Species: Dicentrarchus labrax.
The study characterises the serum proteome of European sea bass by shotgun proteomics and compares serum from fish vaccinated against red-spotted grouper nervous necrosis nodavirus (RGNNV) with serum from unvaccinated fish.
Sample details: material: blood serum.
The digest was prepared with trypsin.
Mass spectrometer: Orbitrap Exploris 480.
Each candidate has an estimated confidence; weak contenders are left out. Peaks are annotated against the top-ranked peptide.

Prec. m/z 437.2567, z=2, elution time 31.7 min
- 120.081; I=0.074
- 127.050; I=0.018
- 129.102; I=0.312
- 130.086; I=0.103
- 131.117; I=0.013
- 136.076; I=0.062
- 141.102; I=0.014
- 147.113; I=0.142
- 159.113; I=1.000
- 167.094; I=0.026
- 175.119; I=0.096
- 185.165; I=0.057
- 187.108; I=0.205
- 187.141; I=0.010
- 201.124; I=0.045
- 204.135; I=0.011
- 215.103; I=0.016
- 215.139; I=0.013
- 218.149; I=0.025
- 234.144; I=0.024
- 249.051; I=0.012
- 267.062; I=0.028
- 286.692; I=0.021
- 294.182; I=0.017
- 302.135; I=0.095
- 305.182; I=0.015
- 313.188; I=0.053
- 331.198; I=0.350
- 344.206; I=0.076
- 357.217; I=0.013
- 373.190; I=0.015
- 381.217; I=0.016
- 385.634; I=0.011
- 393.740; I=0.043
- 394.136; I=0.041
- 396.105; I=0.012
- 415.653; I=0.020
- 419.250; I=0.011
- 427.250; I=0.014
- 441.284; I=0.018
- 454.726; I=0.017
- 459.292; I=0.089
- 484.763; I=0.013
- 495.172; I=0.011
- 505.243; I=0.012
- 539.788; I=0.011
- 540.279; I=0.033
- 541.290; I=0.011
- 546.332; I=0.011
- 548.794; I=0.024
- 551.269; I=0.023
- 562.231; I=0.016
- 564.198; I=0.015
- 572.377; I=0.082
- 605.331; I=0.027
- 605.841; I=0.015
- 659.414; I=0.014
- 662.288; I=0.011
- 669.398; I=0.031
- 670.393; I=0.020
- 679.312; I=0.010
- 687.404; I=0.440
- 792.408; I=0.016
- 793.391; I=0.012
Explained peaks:
y1: 147.113
y2: 234.144
y3: 331.198
y4: 459.292
y5: 572.377
y5(2+): 286.692
y6: 687.404
y6(2+): 344.206
y7(2+): 393.740
b2: 187.108
b3: 302.135
y1-H2O: 129.102
y1-NH3: 130.086
y3-H2O: 313.188
y4-H2O: 441.284
y6-H2O: 669.398
a2: 159.113
int(VD): 215.103
Interpretation: SVDIKPSK - 99%
Calculated monoisotopic mass: 872.4967 Da
Precursor error: +2.4 ppm
Explained intensity: 75%
Source protein: Vitellogenin domain-containing protein (pum2, A0A8C4GTF6)
Residues: 949-956
Taxon: Dicentrarchus labrax
Precursor neutral mass: 872.499 Da
Peptide ends: one end was not made by the enzyme
Order taken from the database: none